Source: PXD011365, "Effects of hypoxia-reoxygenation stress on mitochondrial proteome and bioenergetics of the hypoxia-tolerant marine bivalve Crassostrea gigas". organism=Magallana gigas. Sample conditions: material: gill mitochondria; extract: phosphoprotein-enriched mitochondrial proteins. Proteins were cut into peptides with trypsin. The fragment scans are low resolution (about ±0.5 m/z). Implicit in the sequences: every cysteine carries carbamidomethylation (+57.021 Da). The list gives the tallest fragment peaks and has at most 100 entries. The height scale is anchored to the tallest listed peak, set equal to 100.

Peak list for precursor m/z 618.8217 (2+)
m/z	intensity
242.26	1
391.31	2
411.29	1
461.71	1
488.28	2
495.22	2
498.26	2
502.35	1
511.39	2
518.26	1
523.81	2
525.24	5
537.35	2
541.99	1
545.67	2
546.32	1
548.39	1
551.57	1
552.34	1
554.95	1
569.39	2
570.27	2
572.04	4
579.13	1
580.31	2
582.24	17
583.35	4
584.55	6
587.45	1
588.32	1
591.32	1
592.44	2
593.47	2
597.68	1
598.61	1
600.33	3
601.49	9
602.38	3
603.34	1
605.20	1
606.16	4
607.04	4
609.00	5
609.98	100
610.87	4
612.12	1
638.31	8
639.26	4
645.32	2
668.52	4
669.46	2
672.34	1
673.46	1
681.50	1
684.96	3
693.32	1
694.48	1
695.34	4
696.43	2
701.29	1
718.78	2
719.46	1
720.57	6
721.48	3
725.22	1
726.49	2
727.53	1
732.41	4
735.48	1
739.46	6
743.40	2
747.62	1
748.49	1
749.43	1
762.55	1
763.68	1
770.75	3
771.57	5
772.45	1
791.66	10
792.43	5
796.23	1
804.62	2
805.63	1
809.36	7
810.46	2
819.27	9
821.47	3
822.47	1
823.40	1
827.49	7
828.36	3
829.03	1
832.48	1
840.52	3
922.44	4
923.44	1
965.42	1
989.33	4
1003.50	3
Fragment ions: parent-H2O²⁺ 609.98, y(5) 582.24, b(5)-NH3 638.31, y(7) 809.36, b(4)-NH3 525.24, y(6) 695.34, b(5)-NH3 iso1 639.26, y(5) iso1 583.35, y(8) 922.44, y(4) 495.22, y(7) iso1 810.46, y(6) iso1 696.43, y(8) iso1 923.44
Rank 1: QWLNISNYAK (99%)
Mods: none
Elemental formula: C57H85N15O16
Error: -0.8 ppm
Cleavages seen: 5 of 9
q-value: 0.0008